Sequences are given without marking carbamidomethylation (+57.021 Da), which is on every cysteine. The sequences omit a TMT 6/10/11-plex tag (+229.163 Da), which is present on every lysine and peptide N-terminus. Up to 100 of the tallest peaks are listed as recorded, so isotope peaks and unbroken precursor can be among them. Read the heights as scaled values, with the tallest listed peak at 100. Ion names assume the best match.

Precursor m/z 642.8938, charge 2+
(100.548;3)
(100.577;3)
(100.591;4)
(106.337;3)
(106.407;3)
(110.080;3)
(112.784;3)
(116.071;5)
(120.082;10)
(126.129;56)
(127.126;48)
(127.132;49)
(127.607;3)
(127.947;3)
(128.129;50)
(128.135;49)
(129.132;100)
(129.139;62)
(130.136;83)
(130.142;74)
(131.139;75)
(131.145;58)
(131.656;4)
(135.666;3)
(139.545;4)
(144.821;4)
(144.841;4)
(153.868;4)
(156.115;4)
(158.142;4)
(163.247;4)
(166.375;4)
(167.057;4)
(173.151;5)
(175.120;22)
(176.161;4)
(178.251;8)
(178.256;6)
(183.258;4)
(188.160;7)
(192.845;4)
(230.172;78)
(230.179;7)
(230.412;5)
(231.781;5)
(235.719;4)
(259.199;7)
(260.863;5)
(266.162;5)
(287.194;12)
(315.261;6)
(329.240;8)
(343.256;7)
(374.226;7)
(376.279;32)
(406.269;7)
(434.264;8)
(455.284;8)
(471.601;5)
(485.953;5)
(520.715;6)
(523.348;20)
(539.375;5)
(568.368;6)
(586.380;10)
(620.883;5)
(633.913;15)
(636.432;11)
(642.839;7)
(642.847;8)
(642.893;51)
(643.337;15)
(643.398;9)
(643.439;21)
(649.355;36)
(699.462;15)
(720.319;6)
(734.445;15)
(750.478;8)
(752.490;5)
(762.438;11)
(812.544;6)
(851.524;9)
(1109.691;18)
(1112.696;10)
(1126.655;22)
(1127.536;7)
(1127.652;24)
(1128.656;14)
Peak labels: 129.132 is tag reporter, 130.136 is tag reporter, 230.172 is cleaved tag, 131.139 is tag reporter, 130.142 is tag reporter, 129.139 is tag reporter, 131.145 is tag reporter, 126.129 is tag reporter, 642.893 is precursor++, 128.129 is tag reporter, 128.135 is tag reporter, 127.132 is tag reporter, 127.126 is tag reporter, 649.355 is b4+, 376.279 is y1+, 523.348 is y2+, 734.445 is a5+, 287.194 is b1+, 762.438 is b5+, 636.432 is y3+, 120.082 is imm. F, 851.524 is y5+, 643.398 is precursor++ isotope, 750.478 is y4+, 434.264 is b2+, 406.269 is a2+, 259.199 is a1+
Proposed peptide: GFTNIFK (0.99)
Modifications: only the fixed ones
Chemical formula: C56[13C]8H99N11[15N]2O14
Theoretical neutral mass: 1283.7644 Da
Share of listed intensity explained: 70%
Bond coverage: 6 of 6
Protein: Large ribosomal subunit protein uL15 (rplO, B8G1Y5)
Residues: 65-71
Stretches of unproven order: none

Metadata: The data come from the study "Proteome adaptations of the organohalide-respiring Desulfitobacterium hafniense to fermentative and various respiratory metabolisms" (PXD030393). Origin (species): Desulfitobacterium hafniense DCB-2. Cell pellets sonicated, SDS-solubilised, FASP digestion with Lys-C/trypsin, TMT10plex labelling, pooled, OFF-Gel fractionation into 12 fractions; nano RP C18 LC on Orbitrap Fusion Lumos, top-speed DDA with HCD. Sample conditions: strain: DCB-2; material: cells; extract: OFF-Gel peptide fraction; fraction: 12. Enzyme: trypsin. The mass spectrometer used was Orbitrap Fusion Lumos, with HCD as the fragmentation method.